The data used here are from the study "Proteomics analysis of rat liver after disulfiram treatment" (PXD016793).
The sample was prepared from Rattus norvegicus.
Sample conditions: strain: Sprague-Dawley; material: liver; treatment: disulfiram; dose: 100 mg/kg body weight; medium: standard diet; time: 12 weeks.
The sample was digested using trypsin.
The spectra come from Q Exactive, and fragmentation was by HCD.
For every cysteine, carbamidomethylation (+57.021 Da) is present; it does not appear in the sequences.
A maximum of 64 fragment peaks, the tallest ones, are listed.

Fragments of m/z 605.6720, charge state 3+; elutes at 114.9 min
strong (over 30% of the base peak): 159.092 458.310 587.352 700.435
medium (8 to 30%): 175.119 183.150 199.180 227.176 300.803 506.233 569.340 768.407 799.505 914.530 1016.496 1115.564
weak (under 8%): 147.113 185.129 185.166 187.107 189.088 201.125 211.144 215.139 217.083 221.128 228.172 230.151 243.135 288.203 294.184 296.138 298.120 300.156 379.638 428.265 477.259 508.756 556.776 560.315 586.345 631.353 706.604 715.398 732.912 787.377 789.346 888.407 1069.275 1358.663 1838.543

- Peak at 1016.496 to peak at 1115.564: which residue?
  That is a gap of 99.068, so it matches valine (V) (residue mass 99.068).

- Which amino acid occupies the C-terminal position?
  It is arginine (R).

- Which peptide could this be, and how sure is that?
  KVTKEEWDVIEGLIR, 99%

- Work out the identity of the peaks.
  175.119 [y1], 288.203 [y2], 458.310 [y4], 587.352 [y5], 294.184 [y5²⁺], 700.435 [y6], 799.505 [y7], 914.530 [y8], 228.172 [b2], 715.398 [b6], 1016.496 [b8], 508.756 [b8²⁺], 1115.564 [b9], 211.144 [b2-NH3], 199.180 [internal-LI-CO], 201.125 [internal-VT], 215.139 [internal-IE-CO], 227.176 [internal-LI], 230.151 [internal-TK], 243.135 [internal-IE], 300.156 [internal-IEG], 159.092 [immonium W]